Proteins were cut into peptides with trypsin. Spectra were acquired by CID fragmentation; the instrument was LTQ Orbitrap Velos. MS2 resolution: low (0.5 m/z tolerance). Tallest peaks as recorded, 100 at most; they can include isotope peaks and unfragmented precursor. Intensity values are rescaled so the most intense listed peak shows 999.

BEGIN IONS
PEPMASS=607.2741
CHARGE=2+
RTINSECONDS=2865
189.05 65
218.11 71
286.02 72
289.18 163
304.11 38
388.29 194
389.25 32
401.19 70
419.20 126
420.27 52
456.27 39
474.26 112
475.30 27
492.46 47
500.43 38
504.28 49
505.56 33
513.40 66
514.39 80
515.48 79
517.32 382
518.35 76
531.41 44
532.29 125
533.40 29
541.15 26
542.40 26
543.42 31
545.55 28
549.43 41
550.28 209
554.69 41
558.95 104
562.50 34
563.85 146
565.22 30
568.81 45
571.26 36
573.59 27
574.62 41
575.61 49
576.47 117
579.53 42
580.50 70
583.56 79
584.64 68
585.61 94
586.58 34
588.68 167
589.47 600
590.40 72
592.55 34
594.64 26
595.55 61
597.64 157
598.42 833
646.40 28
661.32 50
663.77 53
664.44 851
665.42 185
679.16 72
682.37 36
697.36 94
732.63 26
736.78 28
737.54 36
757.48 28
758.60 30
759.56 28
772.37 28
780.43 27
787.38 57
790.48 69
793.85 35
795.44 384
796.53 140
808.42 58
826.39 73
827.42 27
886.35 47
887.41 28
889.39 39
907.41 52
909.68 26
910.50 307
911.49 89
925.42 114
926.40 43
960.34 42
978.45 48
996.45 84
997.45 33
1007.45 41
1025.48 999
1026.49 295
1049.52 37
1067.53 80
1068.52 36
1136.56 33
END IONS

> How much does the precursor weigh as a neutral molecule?
Result 1212.534 Da; calc: (m/z − 1.00728) × 2.

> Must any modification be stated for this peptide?
No, there is none to report.

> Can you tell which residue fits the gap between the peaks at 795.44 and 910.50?
Observed 115.06, residue mass 115.03, matched to aspartate (D).

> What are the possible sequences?
STDDMFEVAAK
Match confidence: 0.99

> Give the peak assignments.
1025.48 [y9]; 664.44 [y6]; 598.42 [p-H2O(2+)]; 795.44 [y7]; 517.32 [y5]; 910.50 [y8]; 1026.49 [y9+i]; 550.28 [b5]; 388.29 [y4]; 665.42 [y6+i]; 289.18 [y3]; 563.85 [y10(2+)]; 796.53 [y7+i]; 419.20 [b4]; 532.29 [b5-H2O]; 925.42 [b8]; 697.36 [b6]; 911.49 [y8+i]; 996.45 [b9]; 1067.53 [b10]; 518.35 [y5+i]; 826.39 [b7]; 218.11 [y2]; 401.19 [b4-H2O]; 189.05 [b2]; 808.42 [b7-H2O]; 907.41 [b8-H2O]; 978.45 [b9-H2O]; 926.40 [b8+i]; 304.11 [b3]; 1049.52 [b10-H2O]; 1068.52 [b10+i]; 997.45 [b9+i]; 389.25 [y4+i]; 533.40 [b5-H2O+i]; 646.40 [y6-H2O]; 827.42 [b7+i]